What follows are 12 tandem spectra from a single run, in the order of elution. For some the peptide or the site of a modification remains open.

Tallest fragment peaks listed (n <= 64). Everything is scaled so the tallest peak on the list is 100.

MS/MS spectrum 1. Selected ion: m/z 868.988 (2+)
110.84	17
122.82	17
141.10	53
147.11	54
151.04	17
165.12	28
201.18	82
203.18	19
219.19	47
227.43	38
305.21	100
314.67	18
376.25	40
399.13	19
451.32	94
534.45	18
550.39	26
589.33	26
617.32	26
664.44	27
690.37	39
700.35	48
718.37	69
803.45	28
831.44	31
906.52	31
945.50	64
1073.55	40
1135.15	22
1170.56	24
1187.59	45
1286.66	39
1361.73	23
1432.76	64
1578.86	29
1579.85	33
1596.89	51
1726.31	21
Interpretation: [iTRAQ8plex]-ADGS[Dehydrated]TINQNVK[iTRAQ8plex] (40%) / [iTRAQ8plex]-AD[Dehydrated]GSTINQNVK[iTRAQ8plex] (30%) / [iTRAQ8plex]-ADGST[Dehydrated]INQNVK[iTRAQ8plex] (20%)
Localization is not certain.
Labelled peaks (first sequence): intact tag (305.21), y1 (451.32), b5 (718.37), b7 (945.50), b5-18 (700.35), b9 (1187.59), b8 (1073.55), b1 (376.25), b10 (1286.66), a5 (690.37), y5 (906.52), b6 (831.44), a6 (803.45), y3 (664.44), y2 (550.39), b4 (617.32), a4 (589.33), b9-17 (1170.56), y10 (1361.73)

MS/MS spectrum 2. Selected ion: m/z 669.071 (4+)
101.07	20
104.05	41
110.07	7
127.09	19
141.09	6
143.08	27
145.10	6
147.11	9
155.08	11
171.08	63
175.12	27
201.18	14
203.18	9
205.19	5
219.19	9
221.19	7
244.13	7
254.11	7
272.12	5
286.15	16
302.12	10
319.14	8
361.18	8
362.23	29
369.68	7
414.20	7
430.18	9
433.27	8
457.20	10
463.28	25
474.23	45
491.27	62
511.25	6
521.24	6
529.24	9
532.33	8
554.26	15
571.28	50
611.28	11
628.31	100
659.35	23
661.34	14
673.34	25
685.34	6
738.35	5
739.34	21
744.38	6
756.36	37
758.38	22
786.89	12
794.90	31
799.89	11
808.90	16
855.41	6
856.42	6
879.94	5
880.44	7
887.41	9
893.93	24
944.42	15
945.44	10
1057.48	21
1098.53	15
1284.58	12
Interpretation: [iTRAQ8plex]-GEP[Oxidation]GPGGRP[Oxidation]GFP[Oxidation]GTP[Oxidation]GMQGPP[Oxidation]GER (40%) / [iTRAQ8plex]-GEP[Oxidation]GP[Oxidation]GGRPGFP[Oxidation]GTP[Oxidation]GMQGPP[Oxidation]GER (30%) / none of these (30%)
Localization is not certain.
Labelled peaks (first sequence): y6 (628.31), int(P[Oxidation]G) (171.08), b2 (491.27), y5 (571.28), y4 (474.23), imm. M (104.05), y7 (756.36), b1 (362.23), y1 (175.12), int(P[Oxidation]G-28) (143.08), b11(2+) (673.34), a2 (463.28), b16(2+) (893.93), b13(2+) (758.38), y7-17 (739.34), y10 (1057.48), imm. Q (101.07), int(GP-28) (127.09), y5(2+) (286.15), b14(2+) (808.90), y9 (944.42), y5-17 (554.26), b4 (661.34), b14-18(2+) (799.89), y6-17 (611.28), int(GP) (155.08), y4-17 (457.20), int(P[Oxidation]GM) (302.12), y8 (887.41), y10(2+) (529.24), int(P[Oxidation]GMQ) (430.18), y3 (361.18), y7-18(2+) (369.68), int(P[Oxidation]GT-18) (254.11), b15-18(2+) (856.42), int(P[Oxidation]GT) (272.12), y7-18 (738.35)

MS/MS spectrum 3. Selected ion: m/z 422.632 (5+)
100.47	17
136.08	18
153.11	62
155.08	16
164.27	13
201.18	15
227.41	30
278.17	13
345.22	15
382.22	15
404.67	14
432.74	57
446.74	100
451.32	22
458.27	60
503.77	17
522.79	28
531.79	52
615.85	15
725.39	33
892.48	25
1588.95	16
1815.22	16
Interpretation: [iTRAQ8plex]-RGSTGEIGPAGPP[Oxidation]GPP[Oxidation]GLR (40%) / none of these (60%)
Labelled peaks: b6(2+) (446.74), y4 (458.27), b8(2+) (531.79), y7 (725.39), b8-18(2+) (522.79), b6 (892.48), int(GP) (155.08), b5(2+) (382.22), y3 (345.22), y5(2+) (278.17)

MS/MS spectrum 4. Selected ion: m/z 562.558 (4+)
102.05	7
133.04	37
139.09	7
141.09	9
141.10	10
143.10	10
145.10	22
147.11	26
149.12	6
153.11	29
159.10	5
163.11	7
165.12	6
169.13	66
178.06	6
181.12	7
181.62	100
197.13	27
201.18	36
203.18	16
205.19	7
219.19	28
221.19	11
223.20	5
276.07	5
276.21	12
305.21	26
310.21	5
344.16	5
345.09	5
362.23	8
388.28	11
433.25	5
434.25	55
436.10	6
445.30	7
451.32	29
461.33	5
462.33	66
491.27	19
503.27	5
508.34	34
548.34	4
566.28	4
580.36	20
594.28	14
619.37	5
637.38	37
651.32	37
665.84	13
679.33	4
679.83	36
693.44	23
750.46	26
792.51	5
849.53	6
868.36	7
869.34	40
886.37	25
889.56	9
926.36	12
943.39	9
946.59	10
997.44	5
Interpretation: [iTRAQ8plex]-EC[Carbamidomethyl]C[Carbamidomethyl]DK[iTRAQ8plex]PVLE[Carbamidomethyl]K[iTRAQ8plex] (75%) / none of these (25%)
Labelled peaks: b1 (434.25), b4 (869.34), imm. C(cam) (133.04), y2 (637.38), b5(2+) (651.32), y1 (451.32), y3 (750.46), intact tag (305.21), b2 (594.28), y5 (946.59), imm. E (102.05), int(C[Carbamidomethyl]C[Carbamidomethyl]D) (436.10), y4 (849.53), y2-18 (619.37)

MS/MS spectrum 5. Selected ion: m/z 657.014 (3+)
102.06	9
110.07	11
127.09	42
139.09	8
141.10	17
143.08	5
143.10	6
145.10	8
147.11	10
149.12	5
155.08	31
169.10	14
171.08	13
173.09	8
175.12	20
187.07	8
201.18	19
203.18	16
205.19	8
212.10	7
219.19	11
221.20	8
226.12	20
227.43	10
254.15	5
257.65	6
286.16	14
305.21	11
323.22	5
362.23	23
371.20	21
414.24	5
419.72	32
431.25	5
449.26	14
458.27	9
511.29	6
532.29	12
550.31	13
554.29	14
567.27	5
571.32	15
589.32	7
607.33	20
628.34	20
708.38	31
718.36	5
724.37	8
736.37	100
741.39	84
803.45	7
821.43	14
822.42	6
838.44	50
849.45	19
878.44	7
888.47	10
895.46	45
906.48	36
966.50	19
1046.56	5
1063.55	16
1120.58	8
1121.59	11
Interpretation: [iTRAQ8plex]-GSTGEIGPAGPP[Oxidation]GP[Oxidation]P[Oxidation]GLR (75%) / none of these (25%)
Labelled peaks: b5 (736.37), y7 (741.39), y8 (838.44), y9 (895.46), int(GP-28) (127.09), b7 (906.48), y8(2+) (419.72), a5 (708.38), int(GP) (155.08), b1 (362.23), y7(2+) (371.20), y6 (628.34), int(GPA) (226.12), y1 (175.12), b4 (607.33), b6 (849.45), y10 (966.50), int(PA-28) (141.10), y11 (1063.55), y5 (571.32), int(PA) (169.10), y8-17 (821.43), b2 (449.26), y5-17 (554.29), y5(2+) (286.16), int(P[Oxidation]G) (171.08), b3 (550.31), b3-18 (532.29), intact tag (305.21), y12 M+1 (1121.59), b7-18 (888.47), y4 (458.27), imm. E (102.06), y12 (1120.58), int(GE) (187.07), y7-17 (724.37), y9-17 (878.44), b4-18 (589.32), int(P[Oxidation]G-28) (143.08), b2-18 (431.25), b5-18 (718.36)

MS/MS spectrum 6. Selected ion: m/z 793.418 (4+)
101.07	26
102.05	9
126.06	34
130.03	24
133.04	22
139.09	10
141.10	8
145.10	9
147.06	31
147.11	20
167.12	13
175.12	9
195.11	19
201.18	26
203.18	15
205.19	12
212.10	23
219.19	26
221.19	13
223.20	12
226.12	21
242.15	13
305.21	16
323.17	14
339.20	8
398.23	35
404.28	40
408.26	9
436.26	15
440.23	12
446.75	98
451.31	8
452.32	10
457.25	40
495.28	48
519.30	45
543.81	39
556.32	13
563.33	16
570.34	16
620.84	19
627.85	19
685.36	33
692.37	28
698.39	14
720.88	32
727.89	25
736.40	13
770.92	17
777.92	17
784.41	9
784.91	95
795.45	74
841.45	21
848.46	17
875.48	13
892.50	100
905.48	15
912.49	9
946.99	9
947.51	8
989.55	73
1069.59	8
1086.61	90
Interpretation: [iTRAQ8plex]-VDC[Carbamidomethyl]K[iTRAQ8plex]EE[Methyl]AQIQTC[Carbamidomethyl]PPPPQIPNAR (25%) / [iTRAQ8plex]-VDC[Carbamidomethyl]K[iTRAQ8plex]E[Methyl]EAQIQTC[Carbamidomethyl]PPPPQIPNAR (20%) / none of these (55%)
Localization is not certain.
Labelled peaks (first sequence): y8 (892.50), y8(2+) (446.75), y10 (1086.61), y7 (795.45), y9 (989.55), y9(2+) (495.28), b2 (519.30), b1 (404.28), y4 (457.25), y10(2+) (543.81), y7(2+) (398.23), b6(2+) (692.37), imm. Q (101.07), b7(2+) (727.89), int(PN) (212.10), imm. C(cam) (133.04), int(PQ) (226.12), b5(2+) (620.84), int(PP) (195.11), b9(2+) (848.46), y5 (570.34), int(PPQI) (436.26), y6 (698.39), int(PPQ) (323.17), int(QI) (242.15), b4(2+) (556.32), int(PP-28) (167.12), y8-17 (875.48), y4-17 (440.23), b10(2+) (912.49), imm. E (102.05), y1 (175.12), int(PQI) (339.20), y10-17 (1069.59)

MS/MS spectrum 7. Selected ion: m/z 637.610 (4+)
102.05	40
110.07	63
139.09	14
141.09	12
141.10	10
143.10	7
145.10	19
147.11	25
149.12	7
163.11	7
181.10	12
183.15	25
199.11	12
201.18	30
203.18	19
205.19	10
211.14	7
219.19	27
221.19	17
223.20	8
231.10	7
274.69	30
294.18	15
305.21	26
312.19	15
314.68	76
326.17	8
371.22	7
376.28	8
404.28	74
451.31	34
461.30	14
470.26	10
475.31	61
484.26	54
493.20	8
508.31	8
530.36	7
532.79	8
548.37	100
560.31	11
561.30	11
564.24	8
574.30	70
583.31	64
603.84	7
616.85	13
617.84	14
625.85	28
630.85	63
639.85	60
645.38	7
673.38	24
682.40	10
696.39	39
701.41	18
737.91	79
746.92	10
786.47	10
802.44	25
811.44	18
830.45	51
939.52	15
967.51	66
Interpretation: [iTRAQ8plex]-VAPEEHPTLLTEAPLN[Ammonia-loss]PK[iTRAQ8plex] (70%) / none of these (30%)
Labelled peaks: y2 (548.37), b11-18(2+) (737.91), y3-17(2+) (314.68), b1 (404.28), b8-18(2+) (574.30), b6 (967.51), b8(2+) (583.31), imm. H (110.07), b9-18(2+) (630.85), b2 (475.31), b9(2+) (639.85), b6(2+) (484.26), b5 (830.45), imm. E (102.05), b10(2+) (696.39), y1 (451.31), y2(2+) (274.69), intact tag (305.21), int(PL-28) (183.15), b12-18(2+) (802.44), b4 (701.41), b12(2+) (811.44), a6 (939.52), int(PTL-18) (294.18), int(PTL) (312.19), int(PT) (199.11), int(PT-18) (181.10), b11(2+) (746.92), b7(2+) (532.79), a1 (376.28), int(PEEH) (493.20), int(TE) (231.10), y3 (645.38), int(PL) (211.14), y2-18 (530.36), y4-17(2+) (371.22)

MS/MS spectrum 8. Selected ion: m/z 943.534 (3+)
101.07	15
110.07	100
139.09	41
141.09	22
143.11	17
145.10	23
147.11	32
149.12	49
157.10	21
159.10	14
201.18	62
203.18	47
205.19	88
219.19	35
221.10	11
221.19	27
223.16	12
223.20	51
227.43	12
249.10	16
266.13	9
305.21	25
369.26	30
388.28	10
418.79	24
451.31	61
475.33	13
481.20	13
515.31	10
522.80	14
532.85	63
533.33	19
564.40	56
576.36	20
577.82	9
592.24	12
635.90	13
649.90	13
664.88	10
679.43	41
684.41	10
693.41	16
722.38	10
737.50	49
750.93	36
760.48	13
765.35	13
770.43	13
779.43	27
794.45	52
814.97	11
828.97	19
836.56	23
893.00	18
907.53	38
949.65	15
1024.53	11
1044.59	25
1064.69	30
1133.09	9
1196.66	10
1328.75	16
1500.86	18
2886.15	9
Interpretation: [iTRAQ8plex]-K[iTRAQ8plex]VLDSFSN[Deamidated]GVQHLDDLK[iTRAQ8plex] (99%)
Formula: C105[13C]21H206N31[15N]3O38; Theoretical neutral mass: 2827.5848 Da; Explained intensity: 58%; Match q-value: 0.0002; Order not shown by the fragments: none
Labelled peaks: imm. H (110.07), b4(2+) (532.85), y1 (451.31), y2 (564.40), y4 (794.45), b1 (737.50), y3 (679.43), y5 (907.53), b8(2+) (750.93), b4 (1064.69), b1(2+) (369.26), b9(2+) (779.43), intact tag (305.21), y6 (1044.59), b2(2+) (418.79), b2 (836.56), int(GV) (157.10), b5(2+) (576.36), b10(2+) (828.97), b8 (1500.86), b11(2+) (893.00), y9 (1328.75), b7(2+) (693.41), imm. Q (101.07), b3 (949.65), y6(2+) (522.80), b9-18(2+) (770.43), b3(2+) (475.33), int(HLDD) (481.20), b6(2+) (649.90), y9(2+) (664.88), y10(2+) (722.38), b7-18(2+) (684.41), y7-18(2+) (577.82), int(QH) (266.13), b15(2+) (1133.09)

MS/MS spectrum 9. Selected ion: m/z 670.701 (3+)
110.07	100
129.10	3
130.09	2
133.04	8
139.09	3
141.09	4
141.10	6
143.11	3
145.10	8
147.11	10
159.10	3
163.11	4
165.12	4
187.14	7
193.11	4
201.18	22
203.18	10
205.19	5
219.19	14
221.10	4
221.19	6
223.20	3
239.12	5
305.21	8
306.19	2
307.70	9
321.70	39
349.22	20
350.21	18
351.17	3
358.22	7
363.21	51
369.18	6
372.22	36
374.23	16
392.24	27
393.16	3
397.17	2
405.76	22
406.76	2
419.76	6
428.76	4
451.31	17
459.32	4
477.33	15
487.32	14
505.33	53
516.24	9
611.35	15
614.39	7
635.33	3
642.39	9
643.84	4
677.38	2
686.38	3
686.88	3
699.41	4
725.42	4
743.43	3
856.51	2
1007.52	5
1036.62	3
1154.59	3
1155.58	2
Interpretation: [iTRAQ8plex]-SLHTLFGD[Dehydrated]ELC[Carbamidomethyl]K[iTRAQ8plex] (60%) / [iTRAQ8plex]-SLHTLFGDE[Dehydrated]LC[Carbamidomethyl]K[iTRAQ8plex] (30%)
Localization is not certain.
Labelled peaks (first sequence): imm. H (110.07), b2 (505.33), b4-18(2+) (363.21), b3(2+) (321.70), b4(2+) (372.22), b1 (392.24), y1 (451.31), y2 (611.35), a2 (477.33), b2-18 (487.32), b3 (642.39), imm. C(cam) (133.04), intact tag (305.21), a3 (614.39), b5-18(2+) (419.76), y6 (1007.52), b4-18 (725.42), b5(2+) (428.76), b9(2+) (643.84), b4 (743.43), y7 (1154.59), b5 (856.51), int(GD[Dehydrated]EL) (397.17)

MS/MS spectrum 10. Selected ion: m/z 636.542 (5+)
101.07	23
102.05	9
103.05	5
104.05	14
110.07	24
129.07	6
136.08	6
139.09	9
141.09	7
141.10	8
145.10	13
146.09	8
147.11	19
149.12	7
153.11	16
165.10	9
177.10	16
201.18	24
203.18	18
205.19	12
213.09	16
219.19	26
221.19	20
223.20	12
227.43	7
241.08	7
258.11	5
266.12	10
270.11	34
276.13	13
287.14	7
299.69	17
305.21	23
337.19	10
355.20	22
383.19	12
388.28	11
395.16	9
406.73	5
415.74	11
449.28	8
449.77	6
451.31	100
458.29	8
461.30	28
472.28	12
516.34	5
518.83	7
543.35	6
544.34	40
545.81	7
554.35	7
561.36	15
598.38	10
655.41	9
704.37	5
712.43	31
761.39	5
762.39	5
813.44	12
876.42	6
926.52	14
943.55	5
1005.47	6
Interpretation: QK[iTRAQ8plex]PDGIFQEDGPVIHQEMIGGFK[iTRAQ8plex] (90%)
Formula: C129[13C]14H224N36[15N]2O41S; Theoretical neutral mass: 3177.6742 Da; Explained intensity: 50%; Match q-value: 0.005; Order not shown by the fragments: Q1-K2, P3-G5, Q8-I19
Labelled peaks: y1 (451.31), b2-17 (544.34), int(PDG) (270.11), y4 (712.43), imm. H (110.07), intact tag (305.21), a1 (101.07), y2(2+) (299.69), b2 (561.36), imm. M (104.05), b6-17 (926.52), b6(2+) (472.28), int(PDGI) (383.19), b5-17 (813.44), b5(2+) (415.74), y2 (598.38), imm. E (102.05), int(HQE) (395.16), y3 (655.41), b7(2+) (545.81), b2-18 (543.35), b5-18(2+) (406.73), b6 (943.55), int(PVIHQE) (704.37)

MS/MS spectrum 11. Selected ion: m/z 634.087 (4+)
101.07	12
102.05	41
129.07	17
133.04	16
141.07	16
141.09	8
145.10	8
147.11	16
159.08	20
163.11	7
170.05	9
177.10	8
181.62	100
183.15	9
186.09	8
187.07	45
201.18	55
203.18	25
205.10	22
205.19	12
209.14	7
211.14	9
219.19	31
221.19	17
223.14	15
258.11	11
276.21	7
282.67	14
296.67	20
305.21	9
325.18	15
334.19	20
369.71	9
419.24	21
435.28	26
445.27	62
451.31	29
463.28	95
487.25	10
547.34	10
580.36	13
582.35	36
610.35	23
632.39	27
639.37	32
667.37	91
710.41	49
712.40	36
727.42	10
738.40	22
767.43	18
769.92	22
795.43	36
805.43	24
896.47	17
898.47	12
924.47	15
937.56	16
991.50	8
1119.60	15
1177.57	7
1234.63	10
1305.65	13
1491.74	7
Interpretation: unassigned

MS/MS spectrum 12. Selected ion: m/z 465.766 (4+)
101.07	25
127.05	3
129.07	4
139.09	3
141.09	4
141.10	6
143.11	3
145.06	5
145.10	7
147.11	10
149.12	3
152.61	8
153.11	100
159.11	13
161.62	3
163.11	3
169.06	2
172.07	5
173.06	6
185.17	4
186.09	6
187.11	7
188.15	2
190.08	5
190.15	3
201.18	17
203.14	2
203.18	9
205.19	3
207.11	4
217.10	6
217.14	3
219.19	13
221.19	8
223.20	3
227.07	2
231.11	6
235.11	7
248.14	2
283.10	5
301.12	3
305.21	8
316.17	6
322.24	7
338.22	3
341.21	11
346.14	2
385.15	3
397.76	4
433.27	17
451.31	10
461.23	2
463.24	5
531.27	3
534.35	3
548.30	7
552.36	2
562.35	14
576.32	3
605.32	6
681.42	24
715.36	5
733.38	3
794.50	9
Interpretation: [iTRAQ8plex]-QDGQFSVLFT[Dehydrated]K[iTRAQ8plex] (85%) / none of these (15%)
Formula: C72[13C]14H134N20[15N]2O23; Theoretical neutral mass: 1859.0403 Da; Explained intensity: 26%; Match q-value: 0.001; Order not shown by the fragments: F5-V7
Labelled peaks: imm. Q (101.07), y3 (681.42), b1 (433.27), y3(2+) (341.21), y1 (451.31), y4 (794.50), b2 (548.30), b3 (605.32), b4-18 (715.36), y4(2+) (397.76), y2 (534.35), b2-17 (531.27), b4 (733.38)

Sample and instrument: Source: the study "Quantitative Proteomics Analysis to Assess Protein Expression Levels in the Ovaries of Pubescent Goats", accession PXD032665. The specimen is from Capra hircus. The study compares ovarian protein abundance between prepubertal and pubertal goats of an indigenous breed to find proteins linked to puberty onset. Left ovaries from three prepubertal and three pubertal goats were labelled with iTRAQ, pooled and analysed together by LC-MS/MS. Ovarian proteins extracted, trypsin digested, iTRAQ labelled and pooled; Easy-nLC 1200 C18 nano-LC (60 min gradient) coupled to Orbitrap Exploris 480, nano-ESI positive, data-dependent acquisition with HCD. Sample conditions: strain: Anhui white goat; material: ovary; itraq mix: prepubertal and pubertal ovaries. Proteolysis: trypsin.